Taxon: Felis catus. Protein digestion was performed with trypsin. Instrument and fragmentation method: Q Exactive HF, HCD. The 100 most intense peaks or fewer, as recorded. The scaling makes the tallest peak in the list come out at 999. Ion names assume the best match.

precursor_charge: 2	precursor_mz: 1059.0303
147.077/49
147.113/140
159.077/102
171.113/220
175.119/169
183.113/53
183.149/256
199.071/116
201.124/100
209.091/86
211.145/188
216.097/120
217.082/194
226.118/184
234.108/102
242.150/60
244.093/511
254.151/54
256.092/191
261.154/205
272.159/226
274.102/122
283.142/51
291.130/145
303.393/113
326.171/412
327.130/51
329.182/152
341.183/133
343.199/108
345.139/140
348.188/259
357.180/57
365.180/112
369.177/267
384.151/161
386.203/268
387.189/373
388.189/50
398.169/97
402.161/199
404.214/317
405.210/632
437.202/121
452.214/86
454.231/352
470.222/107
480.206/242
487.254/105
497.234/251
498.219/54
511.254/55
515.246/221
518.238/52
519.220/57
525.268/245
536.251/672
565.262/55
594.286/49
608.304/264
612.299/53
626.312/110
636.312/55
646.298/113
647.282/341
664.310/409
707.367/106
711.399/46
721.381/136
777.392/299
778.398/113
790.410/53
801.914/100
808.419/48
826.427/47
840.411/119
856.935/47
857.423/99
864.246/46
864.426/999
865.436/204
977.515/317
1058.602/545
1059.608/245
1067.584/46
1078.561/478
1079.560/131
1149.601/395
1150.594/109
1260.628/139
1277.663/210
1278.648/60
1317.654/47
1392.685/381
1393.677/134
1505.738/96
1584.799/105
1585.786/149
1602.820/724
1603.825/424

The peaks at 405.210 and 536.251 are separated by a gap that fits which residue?
They sit 131.041 apart, and that matches methionine (M) (residue mass 131.040).

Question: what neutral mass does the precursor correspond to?
Evaluating 2 × (m/z − 1.00728) gives 2116.046 Da.

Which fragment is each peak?
y1+ (147.113), int(GT) (159.077), b2+ (171.113), int(IS-H2O) (183.113), int(PL-CO) (183.149), int(TD-H2O) (199.071), int(IS) (201.124), int(PL) (211.145), int(DQ-CO) (216.097), int(TD) (217.082), int(QP) (226.118), int(LQ) (242.150), int(DQ) (244.093), b3-H2O+ (254.151), int(GTD-H2O) (256.092), y2+ (261.154), b3+ (272.159), int(GTD) (274.102), int(PLD) (326.171), int(TDQ-H2O) (327.130), int(SLQ) (329.182), int(TDQ) (345.139), y3+ (348.188), int(LDQ) (357.180), b4-H2O+ (369.177), b4+ (387.189), b4+ iso1 (388.189), int(GTDQ) (402.161), y4+ (405.210), int(DQPL) (454.231), a5+ (487.254), b5-H2O+ (497.234), b5-NH3+ (498.219), b5+ (515.246), y5-H2O+ (518.238), y5-NH3+ (519.220), int(PLDQA) (525.268), y5+ (536.251), b6-H2O+ (594.286), b6+ (612.299), int(PLDQAT) (626.312), y6-H2O+ (646.298), y6-NH3+ (647.282), y6+ (664.310), b7-H2O+ (707.367), y7+ (777.392), y7+ iso1 (778.398), y15++ (801.914), b8+ (840.411), y16-H2O++ (856.935), y16-NH3++ (857.423), y8+ (864.426), y8+ iso1 (865.436), y9+ (977.515), y10+ (1078.561), y10+ iso1 (1079.560), y11+ (1149.601), y12-NH3+ (1260.628), y12+ (1277.663), y13+ (1392.685), y13+ iso1 (1393.677), y15-H2O+ (1584.799), y15-NH3+ (1585.786), y15+ (1602.820), y15+ iso1 (1603.825)

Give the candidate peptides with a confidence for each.
LGTDQPLDQATISLQMGSNK
Probability correct: 99%

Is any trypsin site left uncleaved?
Count: 0.

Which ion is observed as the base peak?
You are looking at y8+ at m/z 864.426, which corresponds to the last 8 residues (SLQMGSNK), charge 1+.

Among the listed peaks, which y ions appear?
y1, y2, y3, y4, y5, y6, y7, y8, y9, y10, y11, y12, y13 and y15.

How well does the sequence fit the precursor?
Taking 1059.0308 as the calculated m/z, the error equals -0.5 ppm.